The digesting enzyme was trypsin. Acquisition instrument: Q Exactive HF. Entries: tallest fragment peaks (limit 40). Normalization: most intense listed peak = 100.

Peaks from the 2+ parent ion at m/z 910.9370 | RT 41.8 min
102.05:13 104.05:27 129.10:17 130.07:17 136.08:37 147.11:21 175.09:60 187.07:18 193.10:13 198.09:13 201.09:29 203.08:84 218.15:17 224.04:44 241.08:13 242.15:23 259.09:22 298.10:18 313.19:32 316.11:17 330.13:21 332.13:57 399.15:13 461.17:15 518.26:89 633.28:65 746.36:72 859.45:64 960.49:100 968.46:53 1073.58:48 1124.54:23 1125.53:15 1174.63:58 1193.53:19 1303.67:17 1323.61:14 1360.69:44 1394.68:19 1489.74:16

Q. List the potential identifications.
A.
* MAEEGETLTLLDGNEAK, almost certain, 99%

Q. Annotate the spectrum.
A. [(102.05, "imm E"), (104.05, "imm M"), (129.10, "y(1)-H2O"), (147.11, "y(1)"), (175.09, "a(2)"), (187.07, "int. EG"), (201.09, "int. AE"), (203.08, "b(2)"), (218.15, "y(2)"), (241.08, "int. EE-H2O"), (259.09, "int. EE"), (298.10, "int. EEG-H2O"), (316.11, "int. EEG"), (330.13, "int. AEE"), (332.13, "b(3)"), (461.17, "b(4)"), (518.26, "y(5)"), (633.28, "y(6)"), (746.36, "y(7)"), (859.45, "y(8)"), (960.49, "y(9)"), (1073.58, "y(10)"), (1174.63, "y(11)"), (1303.67, "y(12)"), (1360.69, "y(13)"), (1489.74, "y(14)")]

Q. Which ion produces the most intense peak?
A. At m/z 960.49 the ion is y(9), which denotes the last 9 residues (TLLDGNEAK), charge 1+.

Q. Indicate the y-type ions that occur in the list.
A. y1, y2, y5, y6, y7, y8, y9, y10, y11, y12, y13 and y14.